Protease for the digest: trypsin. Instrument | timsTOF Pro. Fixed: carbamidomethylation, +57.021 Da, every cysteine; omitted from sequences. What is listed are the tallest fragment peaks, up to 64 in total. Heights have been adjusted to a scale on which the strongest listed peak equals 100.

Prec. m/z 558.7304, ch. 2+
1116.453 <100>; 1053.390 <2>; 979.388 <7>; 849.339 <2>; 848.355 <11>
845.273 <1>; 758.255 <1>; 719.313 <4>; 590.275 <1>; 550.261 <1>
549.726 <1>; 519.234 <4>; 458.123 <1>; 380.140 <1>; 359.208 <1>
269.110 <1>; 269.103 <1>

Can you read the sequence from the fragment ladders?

For the precursor at m/z 558.7304 in charge state 2+, the neutral mass is 1115.446 Da.

Stepping through the y ions from the C-terminus, beginning from water plus a proton (19.018):
y? 359.208: +340.190 = a gap (residues unknown)
y? 519.234: +160.026 = C(+57.02)
y? 590.275: +71.041 = A
y? 719.313: +129.038 = E
y? 848.355: +129.042 = E
y? 979.388: +131.033 = M
Beyond the last y ion, up to the whole peptide (MH+): 137.07 = H

From the N-terminus, the b series, with one proton (1.007) as its origin:
b2 269.110: +268.103 = maybe H + M; order not shown
b? 758.255: +489.145 = a gap (residues unknown)
Taking water and the last b ion from MH+ leaves 340.19 = a gap (residues unknown)

That gives HMEEAC<340.190>; these steps do not settle the rest.

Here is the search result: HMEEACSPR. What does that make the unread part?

340.190: SPR, 340.186 by calculation
The whole peptide comes to 1115.449 Da, against 1115.446 measured.

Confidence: 0.99
Peaks accounted for: [(359.208, "y3"), (519.234, "y4"), (590.275, "y5"), (719.313, "y6"), (848.355, "y7"), (979.388, "y8"), (269.110, "b2"), (758.255, "b6"), (380.140, "b3-H2O"), (549.726, "parent-H2O++"), (1116.453, "parent")]